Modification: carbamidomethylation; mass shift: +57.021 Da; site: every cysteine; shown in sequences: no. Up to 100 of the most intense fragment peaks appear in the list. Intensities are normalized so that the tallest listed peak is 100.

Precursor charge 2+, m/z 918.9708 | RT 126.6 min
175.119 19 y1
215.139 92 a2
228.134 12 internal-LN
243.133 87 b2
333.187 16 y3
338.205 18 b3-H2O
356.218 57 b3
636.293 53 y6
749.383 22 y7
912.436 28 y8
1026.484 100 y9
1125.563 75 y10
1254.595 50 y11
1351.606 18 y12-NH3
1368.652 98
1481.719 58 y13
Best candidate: EIILNEVNYITSDSAR (99%)
Chemical formula: C79H129N21O29
Matched intensity: 88%
Bonds covered: 10 of 15
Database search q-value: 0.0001
Protein: Osmiophilic body protein G377 (PBANKA_1463000, A0A509B231)
Organism: Plasmodium berghei
Order taken from the database: E1-I2, L4-N5, T11-D13, S14-A15

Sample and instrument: The digestion used trypsin. The peptides were measured on Q Exactive Plus.